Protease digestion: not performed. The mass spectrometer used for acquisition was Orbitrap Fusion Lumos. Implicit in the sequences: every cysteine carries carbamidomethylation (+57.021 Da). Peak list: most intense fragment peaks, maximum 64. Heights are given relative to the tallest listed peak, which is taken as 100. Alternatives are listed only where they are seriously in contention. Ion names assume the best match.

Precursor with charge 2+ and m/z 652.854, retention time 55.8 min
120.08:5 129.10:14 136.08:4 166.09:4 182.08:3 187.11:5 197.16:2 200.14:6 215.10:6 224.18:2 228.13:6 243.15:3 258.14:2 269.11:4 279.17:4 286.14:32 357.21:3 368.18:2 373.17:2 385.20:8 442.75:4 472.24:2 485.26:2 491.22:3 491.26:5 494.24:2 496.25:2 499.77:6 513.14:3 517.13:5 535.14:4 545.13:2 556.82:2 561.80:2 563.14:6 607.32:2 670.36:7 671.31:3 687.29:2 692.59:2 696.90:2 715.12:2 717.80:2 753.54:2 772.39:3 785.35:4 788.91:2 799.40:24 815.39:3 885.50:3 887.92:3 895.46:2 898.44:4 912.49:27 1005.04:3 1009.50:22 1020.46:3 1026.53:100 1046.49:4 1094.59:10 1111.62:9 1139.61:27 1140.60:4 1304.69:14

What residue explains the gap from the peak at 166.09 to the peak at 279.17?
The spacing of 113.08 matches leucine or isoleucine (L/I), whose residue mass is 113.08.

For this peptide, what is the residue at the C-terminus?
Phenylalanine (F)

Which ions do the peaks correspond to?
166.09 is y1+ +F, 279.17 is y2+ +L, 772.39 is y6+, 670.36 is b5+, 799.40 is b6+ +E, 912.49 is b7+ +I, 1026.53 is b8+ +N, 1139.61 is b9+ +L, 1046.49 is y8-NH3+, 224.18 is b2-H2O+, 895.46 is b7-NH3+, 1009.50 is b8-NH3+, 561.80 is b9-NH3++, 1111.62 is a9+, 1304.69 is prec+, 200.14 is int(IN-CO), 228.13 is int(IN), 494.24 is int(HEIN), 120.08 is imm. F, 136.08 is imm. Y

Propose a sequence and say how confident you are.
#1 KLYQHEINLF - 99%

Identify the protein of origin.
CCAAT/enhancer-binding protein zeta (CEBPZ, Q03701, Homo sapiens), residues 211 to 220.

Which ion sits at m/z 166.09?
m/z 166.09: y1+, the last residue (F), charge 1+.

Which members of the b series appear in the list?
b5, b6, b7, b8 and b9.